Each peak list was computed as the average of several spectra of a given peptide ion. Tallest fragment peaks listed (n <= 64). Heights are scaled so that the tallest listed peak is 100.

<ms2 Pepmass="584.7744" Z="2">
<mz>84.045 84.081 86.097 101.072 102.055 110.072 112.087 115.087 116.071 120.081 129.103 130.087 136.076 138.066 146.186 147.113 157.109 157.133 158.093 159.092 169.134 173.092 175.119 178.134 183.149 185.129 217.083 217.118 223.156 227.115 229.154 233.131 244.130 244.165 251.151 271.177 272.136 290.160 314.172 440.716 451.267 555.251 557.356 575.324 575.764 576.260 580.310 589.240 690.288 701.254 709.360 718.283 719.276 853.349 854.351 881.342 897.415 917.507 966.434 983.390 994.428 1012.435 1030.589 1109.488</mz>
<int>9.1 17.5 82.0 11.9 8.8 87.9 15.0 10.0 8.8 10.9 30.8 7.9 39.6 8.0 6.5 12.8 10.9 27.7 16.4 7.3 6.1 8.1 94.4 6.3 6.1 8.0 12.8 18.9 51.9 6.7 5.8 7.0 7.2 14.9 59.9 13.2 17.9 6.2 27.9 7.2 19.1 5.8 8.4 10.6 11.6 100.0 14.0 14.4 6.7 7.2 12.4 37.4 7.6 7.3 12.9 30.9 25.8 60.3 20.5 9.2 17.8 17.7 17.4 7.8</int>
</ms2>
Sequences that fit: {"RDGMEEYIR": 0.99}
Formula: C48H77N15O17S; Theoretical neutral mass: 1167.5343 Da; Order not shown by the fragments: G3-M4
Peaks accounted for:
175.119	y_1
451.267	y_3
580.310	y_4
709.360	y_5
897.415	y_7
1012.435	y_8
272.136	b_2
589.240	b_5
718.283	b_6
881.342	b_7
994.428	b_8
157.109	y_1-H2O
158.093	y_1-NH3
271.177	y_2-NH3
701.254	b_6-NH3
690.288	a_6
853.349	a_7
966.434	a_8
576.260	parent-NH3²⁺
84.045	E-H2O immonium
86.097	L/I immonium
102.055	E immonium
112.087	R-NH3 immonium
136.076	Y immonium
719.276	b_6 13C

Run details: The sample comes from Escherichia coli. Frag. method: HCD.